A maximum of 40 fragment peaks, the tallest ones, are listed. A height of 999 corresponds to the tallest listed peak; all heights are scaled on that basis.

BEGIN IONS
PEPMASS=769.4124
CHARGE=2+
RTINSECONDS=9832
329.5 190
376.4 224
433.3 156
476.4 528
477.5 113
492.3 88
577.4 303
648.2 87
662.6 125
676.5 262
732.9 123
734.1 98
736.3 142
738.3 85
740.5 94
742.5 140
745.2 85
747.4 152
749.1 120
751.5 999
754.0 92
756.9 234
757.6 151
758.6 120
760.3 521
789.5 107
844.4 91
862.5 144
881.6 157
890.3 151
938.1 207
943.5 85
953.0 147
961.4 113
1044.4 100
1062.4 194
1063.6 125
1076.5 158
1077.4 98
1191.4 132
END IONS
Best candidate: AGSFVWTLVTFPGR
ID confidence: 0.99
Modified residues: none
Formula: C74H108N18O18
Bonds covered: 7 of 13
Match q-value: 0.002
Measured neutral mass: 1536.810 Da
Residues whose order the peaks leave open: A1-V5, P12-R14
Annotated peaks: 329.5 y3; 476.4 y4; 477.5 y4 iso1; 577.4 y5; 648.2 b6; 676.5 y6; 760.3 precursor-H2O++; 789.5 y7; 844.4 b8-H2O; 862.5 b8; 890.3 y8; 943.5 b9-H2O; 961.4 b9; 1062.4 b10; 1063.6 b10 iso1; 1076.5 y9; 1077.4 y9 iso1

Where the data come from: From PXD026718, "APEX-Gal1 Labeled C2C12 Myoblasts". organism=Mus musculus. The sample: strain: C2C12; material: myoblast cells; treatment: APEX-galectin-1 proximity labeling; extract: streptavidin enrichment of biotinylated proteins. Digestion: trypsin. The instrument in this experiment was Orbitrap Fusion; ions were fragmented by CID. MS2 resolution: low (0.5 m/z tolerance).